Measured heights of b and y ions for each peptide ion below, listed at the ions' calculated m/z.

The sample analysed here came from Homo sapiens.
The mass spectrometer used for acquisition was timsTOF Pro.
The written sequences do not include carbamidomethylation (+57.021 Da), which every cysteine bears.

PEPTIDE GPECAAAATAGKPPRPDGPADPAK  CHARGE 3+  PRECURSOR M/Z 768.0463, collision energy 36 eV
284.124 71 b3+
315.203 65 y3+
430.230 19 y4+
444.155 46 b4+
515.192 35 b5+
543.256 19 b12++
586.229 82 b6+
609.317 56 y12++
640.309 77 b14++
655.341 72 y7+
657.266 17 b7+
701.875 9 y14++
718.359 55 b15++
728.303 10 b8+
737.394 68 y15++
766.886 9 b16++
770.368 47 y8+
787.918 47 y16++
823.436 100 y17++
824.399 17 b17++
829.351 31 b9+
858.955 72 y18++
867.421 44 y9+
894.474 52 y19++
900.388 63 b10+
929.992 42 y20++
936.955 20 b20++
994.468 45 b21++
1010.007 36 y21++
1074.529 52 y22++
1078.513 75 b23++
1085.504 43 b12+
1120.575 40 y11+
1217.627 17 y12+

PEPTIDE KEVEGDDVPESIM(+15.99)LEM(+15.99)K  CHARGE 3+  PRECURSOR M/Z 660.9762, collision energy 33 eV
294.148 30 y2+
357.213 38 b3+
423.191 48 y3+
485.230 17 b9++
486.256 67 b4+
536.275 36 y4+
543.277 22 b5+
555.264 100 y9++
658.304 51 b6+
683.310 19 y5+
773.331 64 b7+
796.394 5 y6+
844.390 27 b15++
872.400 96 b8+
883.426 23 y7+
1012.469 29 y8+
1098.495 16 b10+
1109.522 37 y9+

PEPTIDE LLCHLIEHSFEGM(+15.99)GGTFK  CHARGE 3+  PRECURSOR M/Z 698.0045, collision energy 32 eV
227.175 65 b2+
387.206 23 b3+
508.771 66 b8++
509.272 60 y5+
524.265 20 b4+
552.287 58 b9++
607.269 65 y11++
637.349 12 b5+
690.342 100 b11++
713.329 55 y7+
728.332 55 y13++
784.874 9 y14++
842.371 49 y8+
933.419 24 y16++
989.440 67 y9+

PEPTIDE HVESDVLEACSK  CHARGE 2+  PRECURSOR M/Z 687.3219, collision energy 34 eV
234.145 90 y2+
237.135 64 b2+
366.177 69 b3+
394.175 75 y3+
453.209 48 b4+
465.213 100 y4+
568.236 49 b5+
594.255 55 y5+
667.305 48 b6+
707.339 83 y6+
780.389 28 b7+
806.408 31 y7+
909.431 25 b8+
921.435 38 y8+
980.468 42 b9+
1008.467 38 y9+
1137.509 50 y10+
1140.499 38 b10+
1236.578 32 y11+

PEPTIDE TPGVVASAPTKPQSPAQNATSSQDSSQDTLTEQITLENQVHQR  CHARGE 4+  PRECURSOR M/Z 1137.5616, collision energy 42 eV
355.198 84 b4+
454.266 67 b5+
525.303 76 b6+
612.335 63 b7+
619.336 76 y10++
667.363 36 y5+
683.365 78 y11++
683.372 67 b8+
781.406 52 y6+
809.433 91 b17++
881.473 78 b10+
901.973 57 b19++
910.449 57 y7+
952.497 61 b20++
996.013 49 b21++
1009.568 52 b11+
1023.533 18 y8+
1027.019 51 y17++
1103.559 100 b23++
1124.581 64 y9+
1161.072 87 b24++
1171.565 85 y20++
1248.104 64 b26++
1373.150 40 y24++
1408.668 81 y25++

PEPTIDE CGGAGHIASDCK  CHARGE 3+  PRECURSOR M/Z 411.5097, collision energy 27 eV
307.143 89 y2+
406.179 87 b9++
415.695 21 y7++
422.170 100 y3+
509.202 92 y4+
540.198 23 b6+
580.240 57 y5+
693.324 85 y6+

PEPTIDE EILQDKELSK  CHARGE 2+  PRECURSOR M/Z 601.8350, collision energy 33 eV
234.145 49 y2+
243.134 60 b2+
347.229 100 y3+
356.218 20 b3+
476.271 40 y4+
599.304 14 b5+
604.366 34 y5+
719.393 58 y6+
727.398 19 b6+
847.452 57 y7+
856.441 32 b7+
960.536 47 y8+
969.525 15 b8+
1056.557 20 b9+

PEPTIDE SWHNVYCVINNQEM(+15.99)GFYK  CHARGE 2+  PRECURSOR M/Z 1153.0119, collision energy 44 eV
411.178 74 b3+
457.245 34 y3+
514.266 28 y4+
525.220 13 b4+
624.289 100 b5+
661.301 89 y5+
787.352 26 b6+
790.344 39 y6+
918.403 12 y7+
947.383 73 b7+
1032.446 50 y8+
1046.451 37 b8+
1146.488 73 y9+
1159.535 51 b9+
1259.573 57 y10+

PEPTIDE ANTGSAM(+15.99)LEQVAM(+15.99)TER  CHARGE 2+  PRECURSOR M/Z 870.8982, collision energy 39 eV
287.135 27 b3+
304.162 29 y2+
344.156 18 b4+
405.209 36 y3+
431.188 28 b5+
502.226 22 b6+
552.245 18 y4+
623.282 100 y5+
649.261 11 b7+
722.350 22 y6+
762.345 14 b8+
850.409 37 y7+
891.388 25 b9+
979.451 31 y8+
1019.446 26 b10+
1092.535 17 y9+
1239.571 22 y10+
1310.608 37 y11+
1397.640 12 y12+
1437.635 18 b14+
1454.661 5 y13+

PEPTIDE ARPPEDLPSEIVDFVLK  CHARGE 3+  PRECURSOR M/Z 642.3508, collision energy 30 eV
260.197 40 y2+
325.198 7 b3+
359.265 43 y3+
390.206 48 b7++
438.732 52 b8++
506.334 34 y4+
546.770 31 b10++
551.294 14 b5+
573.824 75 y10++
603.312 40 b11++
621.361 79 y5+
666.321 100 b6+
720.429 67 y6+
779.405 52 b7+
833.513 63 y7+
849.453 16 y15++
962.556 49 y8+
963.489 7 b9+
1049.588 39 y9+
1092.532 28 b10+
1146.641 27 y10+

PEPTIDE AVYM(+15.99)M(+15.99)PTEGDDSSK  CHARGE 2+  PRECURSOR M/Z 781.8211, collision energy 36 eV
321.177 68 y3+
334.176 59 b3+
436.204 50 y4+
481.212 56 b4+
551.231 15 y5+
608.252 55 y6+
628.247 37 b5+
737.295 39 y7+
826.347 31 b7+
838.342 22 y8+
935.395 100 y9+
955.390 49 b8+
1012.411 29 b9+
1082.431 31 y10+
1229.466 21 y11+
1392.529 18 y12+

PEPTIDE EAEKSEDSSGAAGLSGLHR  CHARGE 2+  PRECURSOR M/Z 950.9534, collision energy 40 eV
482.283 74 y4+
569.315 55 y5+
739.421 55 y7+
789.326 94 b7+
963.390 100 b9+
1025.549 31 y11+
1589.729 53 b17+

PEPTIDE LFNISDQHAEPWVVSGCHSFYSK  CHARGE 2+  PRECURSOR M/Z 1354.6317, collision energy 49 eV
261.160 77 b2+
690.346 100 b6+
955.463 61 b8+
1155.543 36 b10+
1171.520 52 y10+
1270.589 36 y11+

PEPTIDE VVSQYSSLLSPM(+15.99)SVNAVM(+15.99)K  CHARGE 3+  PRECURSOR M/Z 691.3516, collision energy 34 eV
294.148 42 y2+
464.254 43 y4+
504.746 67 y9++
548.262 63 y10++
577.298 60 b5+
578.297 100 y5+
661.346 33 y12++
677.365 77 y6+
764.397 67 y7+
864.446 95 b8+
911.432 62 y8+
1008.485 87 y9+
1095.517 14 y10+